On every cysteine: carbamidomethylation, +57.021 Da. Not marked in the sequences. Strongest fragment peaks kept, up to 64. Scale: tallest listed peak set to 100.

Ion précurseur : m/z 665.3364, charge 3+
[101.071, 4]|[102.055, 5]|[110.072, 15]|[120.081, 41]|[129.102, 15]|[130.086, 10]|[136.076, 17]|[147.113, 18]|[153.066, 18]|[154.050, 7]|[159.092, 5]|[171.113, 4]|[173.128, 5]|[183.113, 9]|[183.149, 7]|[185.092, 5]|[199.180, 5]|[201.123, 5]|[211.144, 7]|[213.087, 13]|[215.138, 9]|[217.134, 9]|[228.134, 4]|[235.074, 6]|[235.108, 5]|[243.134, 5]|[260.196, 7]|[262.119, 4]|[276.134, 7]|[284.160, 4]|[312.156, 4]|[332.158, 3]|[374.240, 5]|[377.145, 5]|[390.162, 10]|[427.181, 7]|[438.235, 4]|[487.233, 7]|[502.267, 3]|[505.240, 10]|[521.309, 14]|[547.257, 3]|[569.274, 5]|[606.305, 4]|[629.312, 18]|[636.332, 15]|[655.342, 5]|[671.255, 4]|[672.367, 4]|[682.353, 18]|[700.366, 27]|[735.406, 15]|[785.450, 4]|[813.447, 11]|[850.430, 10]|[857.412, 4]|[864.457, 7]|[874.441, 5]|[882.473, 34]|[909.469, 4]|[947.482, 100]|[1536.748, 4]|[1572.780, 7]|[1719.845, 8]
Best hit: IPFSGPTISM[+15.9949]PDVDFNLK
Chance of being right: 99%
Mods: oxidation on M10; Calculated monoisotopic mass: 1992.9867 Da; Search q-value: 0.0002; Taxon: Danio rerio; Measured neutral mass: 1992.987 Da; Order not shown by the fragments: I1-P2, F3-G5, P6-T7, S9-M10
Annotation: F immonium 120.081 | y1-H2O 129.102 | y1-NH3 130.086 | y1 147.113 | internal IS-CO 173.128 | internal IS-H2O 183.113 | a2 183.149 | internal PD-CO 185.092 | internal IS 201.123 | b2 211.144 | internal PD 213.087 | internal TI 215.138 | internal NL 228.134 | internal SM[+15.9949] 235.074 | internal FS 235.108 | y2 260.196 | internal FN 262.119 | internal PDV 312.156 | internal PFS 332.158 | y3 374.240 | internal DFN 377.145 | internal PDVD 427.181 | b5 502.267 | y4 521.309 | y5 636.332 | a7 672.367 | b7-H2O 682.353 | b7 700.366 | y6 735.406 | a8 785.450 | b8 813.447 | y7 850.430 | b9-H2O 882.473 | y8 947.482 | y15-CH4SO 1572.780

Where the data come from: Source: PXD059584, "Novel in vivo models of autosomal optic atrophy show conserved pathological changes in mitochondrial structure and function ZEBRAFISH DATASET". Sample: Danio rerio. Sample details: material: larval heads. Digestion of the proteins employed trypsin. The mass spectrometer used for acquisition was Q Exactive. The software merged each recognised isotope cluster into one peak at charge 1.